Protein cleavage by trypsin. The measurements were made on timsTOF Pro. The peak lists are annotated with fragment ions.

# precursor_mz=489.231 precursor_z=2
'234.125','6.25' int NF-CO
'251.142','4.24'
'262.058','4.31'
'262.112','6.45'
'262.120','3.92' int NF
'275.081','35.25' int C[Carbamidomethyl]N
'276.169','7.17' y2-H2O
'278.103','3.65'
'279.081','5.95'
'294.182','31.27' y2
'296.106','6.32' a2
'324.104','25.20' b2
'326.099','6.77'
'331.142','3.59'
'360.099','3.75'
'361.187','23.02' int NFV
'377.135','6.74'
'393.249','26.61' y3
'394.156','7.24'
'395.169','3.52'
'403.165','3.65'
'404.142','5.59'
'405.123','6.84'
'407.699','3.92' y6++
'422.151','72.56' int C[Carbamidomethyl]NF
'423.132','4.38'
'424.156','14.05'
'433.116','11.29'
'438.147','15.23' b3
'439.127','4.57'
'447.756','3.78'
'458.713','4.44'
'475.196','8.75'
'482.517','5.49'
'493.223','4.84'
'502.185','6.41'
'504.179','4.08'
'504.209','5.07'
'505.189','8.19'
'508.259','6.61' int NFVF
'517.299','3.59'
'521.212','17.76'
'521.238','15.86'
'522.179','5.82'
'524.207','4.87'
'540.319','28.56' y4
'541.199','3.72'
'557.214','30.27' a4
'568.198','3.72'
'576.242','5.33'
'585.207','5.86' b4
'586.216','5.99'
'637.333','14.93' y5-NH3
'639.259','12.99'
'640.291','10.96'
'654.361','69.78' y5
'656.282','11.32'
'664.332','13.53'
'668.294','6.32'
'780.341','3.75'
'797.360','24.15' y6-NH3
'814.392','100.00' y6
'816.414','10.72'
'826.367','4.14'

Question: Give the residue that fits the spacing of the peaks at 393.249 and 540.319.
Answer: The residue mass of phenylalanine (F) is 147.068, which matches the gap of 147.070.

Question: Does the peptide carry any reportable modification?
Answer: Yes, carbamidomethylation on C2.

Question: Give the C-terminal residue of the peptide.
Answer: K, that is, lysine.

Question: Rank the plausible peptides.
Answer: YC[Carbamidomethyl]NFVFK
Assignment confidence: very strong, 99%
Alternative assignments: none

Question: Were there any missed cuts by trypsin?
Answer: The peptide contains none.

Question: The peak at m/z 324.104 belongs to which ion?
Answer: Ion: b2. m/z: 324.104. Corresponds to the first 2 residues (YC), charge 1+.

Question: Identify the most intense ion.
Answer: The ion at m/z 814.392 is y6, corresponding to the last 6 residues (CNFVFK), charge 1+.

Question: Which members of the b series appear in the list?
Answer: b2, b3 and b4.